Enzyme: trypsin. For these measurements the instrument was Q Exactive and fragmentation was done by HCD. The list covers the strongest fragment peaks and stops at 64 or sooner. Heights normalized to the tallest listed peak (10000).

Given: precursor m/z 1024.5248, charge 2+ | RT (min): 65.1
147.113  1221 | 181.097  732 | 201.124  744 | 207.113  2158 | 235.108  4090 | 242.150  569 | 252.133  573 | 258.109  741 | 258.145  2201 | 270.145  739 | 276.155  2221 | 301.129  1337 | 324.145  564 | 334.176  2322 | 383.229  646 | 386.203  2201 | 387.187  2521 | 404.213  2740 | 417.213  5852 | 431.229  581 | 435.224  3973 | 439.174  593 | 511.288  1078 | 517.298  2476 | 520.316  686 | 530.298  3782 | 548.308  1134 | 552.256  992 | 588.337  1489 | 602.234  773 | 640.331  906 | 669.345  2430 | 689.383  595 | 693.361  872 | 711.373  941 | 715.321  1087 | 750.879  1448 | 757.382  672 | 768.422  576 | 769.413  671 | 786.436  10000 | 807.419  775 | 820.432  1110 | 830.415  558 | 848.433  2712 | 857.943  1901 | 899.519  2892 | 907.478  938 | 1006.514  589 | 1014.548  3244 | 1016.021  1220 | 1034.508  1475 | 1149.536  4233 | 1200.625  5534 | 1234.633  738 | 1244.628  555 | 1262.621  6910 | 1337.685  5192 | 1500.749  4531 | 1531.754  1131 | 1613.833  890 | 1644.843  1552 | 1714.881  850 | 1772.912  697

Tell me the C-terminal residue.
Lysine (K).

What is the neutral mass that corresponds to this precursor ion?
2047.035 Da. Working: subtract the proton mass 1.00728 from the m/z, then multiply by 2.

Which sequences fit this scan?
SFVTIYHWDIPTALQEK
Certainty: 99%

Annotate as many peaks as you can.
y1 at 147.113, internal-VT at 201.124, a2 at 207.113, b2 at 235.108, internal-LQ at 242.150, internal-PTA-H2O at 252.133, internal-QE at 258.109, y2-H2O at 258.145, internal-PTA at 270.145, y2 at 276.155, internal-YH at 301.129, internal-HW at 324.145, b3 at 334.176, internal-IPTA at 383.229, y3-H2O at 386.203, y3-NH3 at 387.187, y3 at 404.213, b4-H2O at 417.213, b4 at 435.224, internal-HWD at 439.174, internal-PTALQ at 511.288, y4 at 517.298, a5 at 520.316, b5-H2O at 530.298, b5 at 548.308, internal-HWDI at 552.256, y5 at 588.337, internal-YHWD at 602.234, internal-PTALQE at 640.331, y11^2+ at 669.345, y6 at 689.383, b6-H2O at 693.361, b6 at 711.373, y12^2+ at 750.879, b13-H2O^2+ at 757.382, y7-H2O at 768.422, y7-NH3 at 769.413, y7 at 786.436, y13^2+ at 807.419, a7 at 820.432, b7-H2O at 830.415, b7 at 848.433, y14^2+ at 857.943, y8 at 899.519, y15^2+ at 907.478, a8 at 1006.514, y9 at 1014.548, precursor-NH3^2+ at 1016.021, b8 at 1034.508, b9 at 1149.536, y10 at 1200.625, a10 at 1234.633, b10 at 1262.621, y11 at 1337.685, y12 at 1500.749, b13 at 1531.754, y13 at 1613.833, b14 at 1644.843, y14 at 1714.881, b15 at 1772.912

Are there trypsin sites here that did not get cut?
No missed cleavages.

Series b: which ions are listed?
b2, b3, b4, b5, b6, b7, b8, b9, b10, b13, b14 and b15.

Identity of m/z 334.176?
That peak, m/z 334.176, is b3: the first 3 residues (SFV), charge 1+.

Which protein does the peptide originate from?
beta-glucosidase (PSYICH_LOCUS11115, A0A9P0CY18), residues 145 to 161; number of other genes with the same peptide: 1.